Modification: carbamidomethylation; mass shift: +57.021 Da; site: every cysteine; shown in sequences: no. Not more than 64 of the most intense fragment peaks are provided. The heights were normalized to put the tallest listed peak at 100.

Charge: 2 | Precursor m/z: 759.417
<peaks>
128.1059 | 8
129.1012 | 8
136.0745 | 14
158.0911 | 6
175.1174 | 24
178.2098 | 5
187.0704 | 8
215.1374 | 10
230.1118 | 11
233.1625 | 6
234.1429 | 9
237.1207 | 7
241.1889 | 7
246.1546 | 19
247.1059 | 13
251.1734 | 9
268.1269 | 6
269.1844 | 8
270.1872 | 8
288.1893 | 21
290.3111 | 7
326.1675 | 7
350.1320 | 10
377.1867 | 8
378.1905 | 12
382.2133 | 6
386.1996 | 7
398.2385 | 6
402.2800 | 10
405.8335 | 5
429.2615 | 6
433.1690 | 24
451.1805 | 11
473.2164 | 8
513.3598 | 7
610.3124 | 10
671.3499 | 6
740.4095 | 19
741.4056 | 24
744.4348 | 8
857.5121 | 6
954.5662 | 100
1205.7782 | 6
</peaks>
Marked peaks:
* 175.1174 = y1+
* 402.2800 = y3+
* 744.4348 = y7+
* 857.5121 = y8+
* 429.2615 = y8++
* 954.5662 = y9+
* 187.0704 = b2+
* 350.1320 = b3+
* 451.1805 = b4+
* 158.0911 = y1-NH3+
* 433.1690 = b4-H2O+
* 215.1374 = internal-TI
* 136.0745 = Imm-Y
Candidates, best first:
* GEYTIPLGVADVKR, probability 0.99
Chemical formula: C68H112N18O21
Explained intensity: 46%
Cleavages seen: 8 of 13
Protein match: Transketolase, central region (Fjoh_1475, A5FJW2)
Position in protein: 186-199
Neutral mass: 1516.819 Da
Specificity: one end was not made by the enzyme
Residues the ladder does not order: G1-E2, G8-D11, V12-K13

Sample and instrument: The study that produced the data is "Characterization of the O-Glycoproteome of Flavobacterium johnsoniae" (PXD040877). In terms of species, the sample is from Flavobacterium johnsoniae UW101. Cells fractionated into membrane, soluble and culture fluid; SDS-PAGE, 12 gel bands excised, in-gel trypsin digestion; label-free LC-MS/MS on Orbitrap Fusion Lumos. The sample: strain: UW101; material: soluble fraction; extract: SDS-PAGE gel bands, trypsin digest. Enzyme used for proteolysis: trypsin. Instrument used: Orbitrap Fusion Lumos.